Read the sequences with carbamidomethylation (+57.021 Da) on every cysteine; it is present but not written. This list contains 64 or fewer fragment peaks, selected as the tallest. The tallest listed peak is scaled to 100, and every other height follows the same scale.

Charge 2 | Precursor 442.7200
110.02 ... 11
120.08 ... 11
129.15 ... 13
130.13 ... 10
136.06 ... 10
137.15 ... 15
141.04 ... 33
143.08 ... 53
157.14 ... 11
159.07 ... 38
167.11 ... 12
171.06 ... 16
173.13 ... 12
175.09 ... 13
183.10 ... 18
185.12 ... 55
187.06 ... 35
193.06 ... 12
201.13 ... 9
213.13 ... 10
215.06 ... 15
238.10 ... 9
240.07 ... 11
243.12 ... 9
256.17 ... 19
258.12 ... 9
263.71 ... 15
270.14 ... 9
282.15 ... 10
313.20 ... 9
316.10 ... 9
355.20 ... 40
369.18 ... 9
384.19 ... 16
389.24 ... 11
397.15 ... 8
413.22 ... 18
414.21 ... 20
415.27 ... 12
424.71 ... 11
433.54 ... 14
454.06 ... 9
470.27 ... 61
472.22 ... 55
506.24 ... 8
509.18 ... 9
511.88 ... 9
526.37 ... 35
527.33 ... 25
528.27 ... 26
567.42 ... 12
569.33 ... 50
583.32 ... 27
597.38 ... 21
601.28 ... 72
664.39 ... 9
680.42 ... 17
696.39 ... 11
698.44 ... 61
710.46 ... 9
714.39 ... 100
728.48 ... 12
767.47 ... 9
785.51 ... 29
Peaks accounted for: 185.12 (y1+), 256.17 (y2+), 470.27 (y4+), 569.33 (y5+), 414.21 (y7++), 316.10 (b3+)
Best candidate: GEEVDVAR[Label:13C(6)15N(4)]
Confidence: confident, 99%
Mods: a heavy SILAC label on R8
Calculated monoisotopic mass: 883.4275 Da
Error: -2.3 ppm
Intensity explained: 16%
From protein: N(G),N(G)-dimethylarginine dimethylaminohydrolase 1 (DDAH1, O94760)
Protein positions: 35-42
Protein's organism: Homo sapiens
Observed mass: 883.425 Da
Order taken from the database: D5-V6

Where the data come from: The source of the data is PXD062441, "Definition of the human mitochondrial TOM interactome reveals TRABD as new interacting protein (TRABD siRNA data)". Source organism: Homo sapiens. Recorded for this sample: strain: HEK293 Flp-In T-REx; material: whole cell lysate; medium: SILAC DMEM high glucose with 10% dialyzed FBS; time: 72 h after siRNA transfection; silac mix: TRABD siRNA versus non-targeting siRNA. The protease used was trypsin. Note that the data were acquired on Orbitrap Ascend with HCD fragmentation.